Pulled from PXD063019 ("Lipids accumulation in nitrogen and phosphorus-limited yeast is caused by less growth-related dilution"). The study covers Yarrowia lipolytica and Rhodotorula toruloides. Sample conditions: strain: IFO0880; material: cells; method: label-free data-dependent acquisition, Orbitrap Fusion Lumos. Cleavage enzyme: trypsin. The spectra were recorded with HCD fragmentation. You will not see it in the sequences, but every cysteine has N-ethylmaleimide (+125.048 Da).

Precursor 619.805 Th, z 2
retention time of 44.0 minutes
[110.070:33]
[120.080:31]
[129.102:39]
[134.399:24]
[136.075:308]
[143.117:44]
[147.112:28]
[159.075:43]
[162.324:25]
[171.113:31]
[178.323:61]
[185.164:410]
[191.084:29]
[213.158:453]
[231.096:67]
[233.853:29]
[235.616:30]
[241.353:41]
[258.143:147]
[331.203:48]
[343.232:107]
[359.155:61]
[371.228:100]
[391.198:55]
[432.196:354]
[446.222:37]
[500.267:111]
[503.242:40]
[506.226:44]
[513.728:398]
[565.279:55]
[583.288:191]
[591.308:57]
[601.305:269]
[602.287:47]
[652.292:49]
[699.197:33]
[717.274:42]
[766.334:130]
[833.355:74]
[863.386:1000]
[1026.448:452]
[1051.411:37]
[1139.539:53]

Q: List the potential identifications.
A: VLYPNENFDK [99%]

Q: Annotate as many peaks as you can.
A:
y7	863.386
b2	213.158
y8	1026.448
a2	185.164
y8++	513.728
y7++	432.196
Imm-Y	136.075
y6	766.334
y3-H2O	391.198
y9	1139.539
y5	652.292
y4-NH3	506.226
y1-H2O	129.102
Imm-F	120.080
y1	147.112

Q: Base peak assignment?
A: m/z 863.386 is identified as y7, representing the last 7 residues (PNENFDK), charge 1+.